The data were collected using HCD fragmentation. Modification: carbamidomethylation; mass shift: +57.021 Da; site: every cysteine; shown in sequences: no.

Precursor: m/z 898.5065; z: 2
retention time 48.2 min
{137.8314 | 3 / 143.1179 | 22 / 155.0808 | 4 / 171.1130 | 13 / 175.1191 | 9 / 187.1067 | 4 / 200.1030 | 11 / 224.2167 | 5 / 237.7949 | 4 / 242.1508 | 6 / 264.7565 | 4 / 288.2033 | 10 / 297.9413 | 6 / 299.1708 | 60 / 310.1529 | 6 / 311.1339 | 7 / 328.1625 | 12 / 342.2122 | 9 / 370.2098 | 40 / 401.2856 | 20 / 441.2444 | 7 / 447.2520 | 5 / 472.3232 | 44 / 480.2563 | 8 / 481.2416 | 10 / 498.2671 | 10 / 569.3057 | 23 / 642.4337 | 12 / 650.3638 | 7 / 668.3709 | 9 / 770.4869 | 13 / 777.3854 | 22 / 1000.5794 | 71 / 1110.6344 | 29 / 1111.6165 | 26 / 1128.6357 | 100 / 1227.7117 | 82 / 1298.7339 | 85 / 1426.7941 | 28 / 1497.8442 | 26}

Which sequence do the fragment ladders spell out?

With a charge of 2+, the precursor at m/z 898.5065 amounts to 1794.998 Da as a neutral molecule.

From the C-terminus, the y series, with water plus one proton (19.018) as its origin:
y1 175.1191: +156.1013 = R
y2 288.2033: +113.0842 = L/I
y3 401.2856: +113.0823 = L/I
y4 472.3232: +71.0376 = A
y6 642.4337: +170.1105 = tentatively A + V, or G + L/I, order unknown
y7 770.4869: +128.0532 = Q
y9 1000.5794: +230.0925 = tentatively E + T, or M + V, order unknown
y10 1128.6357: +128.0563 = Q
y11 1227.7117: +99.0760 = V
y12 1298.7339: +71.0222 = A
y13 1426.7941: +128.0602 = Q
y14 1497.8442: +71.0501 = A
Gap from the last y ion to MH+: 298.16 = unidentified residues

Stepping through the b ions from the N-terminus, beginning from a proton (1.007):
b2 171.1130: +170.1057 = tentatively A + V, or G + L/I, order unknown
b3 299.1708: +128.0578 = Q
b4 370.2098: +71.0390 = A
b5 498.2671: +128.0573 = Q
b6 569.3057: +71.0386 = A
b7 668.3709: +99.0652 = V

So far the sequence reads [gap 170.1057]QAQAVQ[gap 230.0925]Q[gap 170.1105]ALLR, with masses in place of the unread parts. Leu and Ile weigh the same, so both are written L.

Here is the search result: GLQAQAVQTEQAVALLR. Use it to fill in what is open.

170.1057 = GL (calculated 170.106)
230.0925 = TE (calculated 230.090)
170.1105 = AV (calculated 170.106)
Its calculated mass is 1794.995 Da, and the precursor gives 1794.998.

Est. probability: 0.99
What each peak is:
ion	m/z
a2	143.1179
b2	171.1130
y1	175.1191
int. QA	200.1030
int. LQ	242.1508
y2	288.2033
b3	299.1708
int. QAQ	328.1625
a4	342.2122
b4	370.2098
y3	401.2856
int. LQAQ	441.2444
y4	472.3232
b5-H2O	480.2563
b5-NH3	481.2416
b5	498.2671
b6	569.3057
y6	642.4337
b7-H2O	650.3638
b7	668.3709
y7	770.4869
y9	1000.5794
y10-H2O	1110.6344
y10-NH3	1111.6165
y10	1128.6357
y11	1227.7117
y12	1298.7339
y13	1426.7941
y14	1497.8442